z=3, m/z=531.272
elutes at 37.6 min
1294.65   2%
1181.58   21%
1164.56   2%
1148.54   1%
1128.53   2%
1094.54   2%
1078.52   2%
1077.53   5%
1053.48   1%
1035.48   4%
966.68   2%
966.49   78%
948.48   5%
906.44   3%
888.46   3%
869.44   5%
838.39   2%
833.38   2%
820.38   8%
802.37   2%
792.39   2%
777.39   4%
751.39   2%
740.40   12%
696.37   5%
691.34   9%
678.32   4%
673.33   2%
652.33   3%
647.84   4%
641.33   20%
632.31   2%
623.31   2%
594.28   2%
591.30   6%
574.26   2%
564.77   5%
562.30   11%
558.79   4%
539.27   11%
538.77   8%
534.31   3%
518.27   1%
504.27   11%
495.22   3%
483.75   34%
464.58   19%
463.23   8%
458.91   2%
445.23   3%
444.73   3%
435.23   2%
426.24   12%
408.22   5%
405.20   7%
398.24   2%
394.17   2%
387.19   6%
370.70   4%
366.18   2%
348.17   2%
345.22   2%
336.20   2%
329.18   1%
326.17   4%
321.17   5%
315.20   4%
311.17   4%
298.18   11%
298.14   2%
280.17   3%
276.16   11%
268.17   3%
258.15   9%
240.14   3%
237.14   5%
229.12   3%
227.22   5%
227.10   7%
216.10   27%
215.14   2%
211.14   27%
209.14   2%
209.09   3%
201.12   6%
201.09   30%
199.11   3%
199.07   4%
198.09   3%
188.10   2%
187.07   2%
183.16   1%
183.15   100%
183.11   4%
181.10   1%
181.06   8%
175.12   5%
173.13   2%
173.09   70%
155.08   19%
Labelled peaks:
m/z 276.16: y2
m/z 405.20: y3
m/z 504.27: y4
m/z 641.33: y5
m/z 321.17: y5(2+)
m/z 740.40: y6
m/z 370.70: y6(2+)
m/z 869.44: y7
m/z 966.49: y8
m/z 483.75: y8(2+)
m/z 1094.54: y9
m/z 1181.58: y10
m/z 591.30: y10(2+)
m/z 647.84: y11(2+)
m/z 696.37: y12(2+)
m/z 464.58: y12(3+)
m/z 201.09: b2
m/z 298.14: b3
m/z 258.15: y2-H2O
m/z 387.19: y3-H2O
m/z 623.31: y5-H2O
m/z 948.48: y8-H2O
m/z 1077.53: y9-NH3
m/z 538.77: y9-H2O(2+)
m/z 539.27: y9-NH3(2+)
m/z 1164.56: y10-NH3
m/z 173.09: a2
m/z 173.13: int(IS-CO)
m/z 183.11: int(IS-H2O)
m/z 183.15: int(PI-CO)
m/z 188.10: int(SQ-CO)
m/z 198.09: int(SQ-H2O)
m/z 199.11: int(EP-CO)
m/z 201.12: int(IS)
m/z 209.09: int(EP-H2O)
m/z 209.14: int(VH-CO)
m/z 211.14: int(PI)
m/z 216.10: int(SQ)
m/z 227.10: int(EP)
m/z 229.12: int(EV)
m/z 237.14: int(VH)
m/z 280.17: int(PIS-H2O)
m/z 298.18: int(PIS)
m/z 311.17: int(ISQ-H2O)
m/z 326.17: int(PEV)
m/z 329.18: int(ISQ)
m/z 336.20: int(VHV)
m/z 348.17: int(EVH-H2O)
m/z 366.18: int(EVH)
m/z 426.24: int(PISQ)
m/z 463.23: int(PEVH)
m/z 495.22: int(HVEE)
m/z 562.30: int(PEVHV)
m/z 652.33: int(PISQPE)
m/z 691.34: int(PEVHVE)
Possible sequences:
* AEPISQPEVHVEEK (prob. 99%)
Theoretical neutral mass: 1590.7890 Da; Explained intensity: 82%; Bonds covered: 11 of 13; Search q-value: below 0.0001; Protein: Ras GTPase-activating protein-binding protein 1 isoform X1 (g3bp1, A0A8M2BKD5); Species: Danio rerio; Residues whose order the peaks leave open: A1-E2, E13-K14

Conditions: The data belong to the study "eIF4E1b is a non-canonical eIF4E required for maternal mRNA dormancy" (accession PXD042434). Sample organism: Danio rerio. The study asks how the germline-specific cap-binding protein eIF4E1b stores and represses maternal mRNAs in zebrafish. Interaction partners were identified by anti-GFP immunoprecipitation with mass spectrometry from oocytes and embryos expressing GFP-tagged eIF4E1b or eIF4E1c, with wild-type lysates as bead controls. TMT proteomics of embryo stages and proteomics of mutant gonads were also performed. Cleaved with trypsin. Frag. method: HCD.